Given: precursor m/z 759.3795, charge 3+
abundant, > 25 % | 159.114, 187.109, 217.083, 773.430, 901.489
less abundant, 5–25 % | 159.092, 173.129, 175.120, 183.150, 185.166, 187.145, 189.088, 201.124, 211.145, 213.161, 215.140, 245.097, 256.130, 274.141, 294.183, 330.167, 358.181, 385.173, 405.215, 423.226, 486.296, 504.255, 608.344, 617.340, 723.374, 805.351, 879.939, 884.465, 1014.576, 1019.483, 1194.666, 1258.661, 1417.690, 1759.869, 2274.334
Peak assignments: y1 = 175.120; y4 = 504.255; y5 = 617.340; y7 = 773.430; y8 = 901.489; y9 = 1014.576; y11 = 1258.661; b2 = 215.140; y8-NH3 = 884.465; y11-CH4SO = 1194.666; y13-NH3²⁺ = 723.374; a2 = 187.145; PM(ox)I internal = 358.181
Hits:
  ITGGNDKQGFPM(ox)IQGVLTNNR | fairly confident, 90%
Elemental formula: C96H158N30O32S
Precursor mass error: -9.3 ppm
Matched intensity: 36%
Bonds covered: 8 of 20
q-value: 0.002
Source protein: 40S ribosomal protein S6 (PF3D7_1342000, Q8IDR9)
Taxon: Plasmodium falciparum
Stretches of unproven order: I1-T2, G3-F10, P11-M12, G15-V16, T18-N20

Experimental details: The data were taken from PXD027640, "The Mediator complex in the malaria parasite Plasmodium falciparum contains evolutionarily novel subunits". Sample: Plasmodium falciparum 3D7. The sample: strain: 3D7; genotype: PfMed31 HA-tagged; treatment: bait: PfMed31-HA. Proteins were subjected to digestion with trypsin. What were the spectra measured on? Q Exactive.